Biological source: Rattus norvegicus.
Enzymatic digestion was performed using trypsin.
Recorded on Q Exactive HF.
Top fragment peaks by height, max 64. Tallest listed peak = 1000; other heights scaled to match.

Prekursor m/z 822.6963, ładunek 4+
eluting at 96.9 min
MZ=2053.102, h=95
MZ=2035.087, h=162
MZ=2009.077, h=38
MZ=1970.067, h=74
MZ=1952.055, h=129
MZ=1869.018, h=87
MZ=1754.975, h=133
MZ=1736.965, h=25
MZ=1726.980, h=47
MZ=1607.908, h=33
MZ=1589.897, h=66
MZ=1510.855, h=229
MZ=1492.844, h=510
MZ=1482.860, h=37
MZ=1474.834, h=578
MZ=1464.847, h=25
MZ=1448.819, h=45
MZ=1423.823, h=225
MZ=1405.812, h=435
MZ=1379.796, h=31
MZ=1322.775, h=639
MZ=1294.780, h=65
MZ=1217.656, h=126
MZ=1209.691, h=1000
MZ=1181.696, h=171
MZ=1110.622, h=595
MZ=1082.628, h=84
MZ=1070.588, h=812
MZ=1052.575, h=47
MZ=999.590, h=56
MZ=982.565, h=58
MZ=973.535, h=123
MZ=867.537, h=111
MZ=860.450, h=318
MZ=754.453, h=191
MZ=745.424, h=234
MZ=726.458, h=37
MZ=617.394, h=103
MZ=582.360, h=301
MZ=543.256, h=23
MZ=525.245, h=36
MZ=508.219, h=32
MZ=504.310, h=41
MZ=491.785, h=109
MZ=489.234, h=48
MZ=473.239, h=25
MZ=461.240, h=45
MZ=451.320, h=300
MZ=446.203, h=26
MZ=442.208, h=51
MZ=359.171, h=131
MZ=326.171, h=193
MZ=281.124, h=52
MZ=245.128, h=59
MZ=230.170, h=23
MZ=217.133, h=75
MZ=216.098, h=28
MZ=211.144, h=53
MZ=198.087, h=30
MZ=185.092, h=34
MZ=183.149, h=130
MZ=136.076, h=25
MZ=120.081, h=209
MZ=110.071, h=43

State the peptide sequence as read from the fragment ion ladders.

At charge 4+, a precursor m/z of 822.6963 gives a neutral mass of 3286.756 Da.

Here is the y series, read from the C-terminus and starting from water plus a proton (19.018):
y1 451.320: +432.302 = K(+304.21)
y2 582.360: +131.040 = M
y3 745.424: +163.064 = Y
y4 860.450: +115.026 = D
y5 973.535: +113.085 = L/I
y6 1070.588: +97.053 = P
y7 1217.656: +147.068 = F
Remaining mass between the last y ion and MH+: 2070.11 = a gap of unknown composition

The b series is read from the N-terminus and starts from a proton (1.007):
b2 504.310: +503.303 = a gap (could be A + Q, after taking off the terminal +304.21, in either order)
b3 617.394: +113.084 = L/I
b4 754.453: +137.059 = H
b5 867.537: +113.084 = L/I
b6 982.565: +115.028 = D
b7 1110.622: +128.057 = Q
b8 1209.691: +99.069 = V
b9 1322.775: +113.084 = L/I
b10 1423.823: +101.048 = T
b11 1510.855: +87.032 = S
b12 1607.908: +97.053 = P
b13 1754.975: +147.067 = F
b14 1869.018: +114.043 = N
b15 1970.067: +101.049 = T

The complement of y 1217.656 lies 101.05 from b 1970.067: T

From these steps alone: [gap 503.303]LHLDQVLTSPFNTTFPLDYMK[+304.2071]. Leu and Ile weigh the same, so both are written L.

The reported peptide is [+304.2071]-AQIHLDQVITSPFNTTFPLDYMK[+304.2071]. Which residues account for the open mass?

[+304.2071]-AQ accounts for the 503.303 gap (calc. 503.303).
The peptide's calculated mass is 3286.756 Da.

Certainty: 99%
Peak labels:
mz,ion
1209.691,b8
1070.588,y6
1322.775,b9
1110.622,b7
1492.844,b11-H2O
1405.812,b10-H2O
860.450,y4
582.360,y2
451.320,y1
745.424,y3
1510.855,b11
1423.823,b10
120.081,imm(F)
326.171,PLD internal
754.453,b4
1181.696,a8
1754.975,b13
359.171,PFN internal
183.149,PL-CO internal
1952.055,b15-H2O
1217.656,y7
973.535,y5
867.537,b5
491.785,b6^2
617.394,b3
2053.102,b16-H2O
1869.018,b14
1082.628,a7
217.133,PF-CO internal
1970.067,b15
1589.897,b12-H2O
1294.780,a9
245.128,PF internal
982.565,b6
211.144,PL internal
489.234,PLDY internal
1052.575,y6-H2O
1726.980,a13
110.071,imm(H)
504.310,b2
1482.860,a11
726.458,a4
185.092,SP internal
1607.908,b12
198.087,NT-H2O internal
216.098,NT internal
446.203,SPFN internal
473.239,FPLD internal
136.076,imm(Y)
1736.965,b13-H2O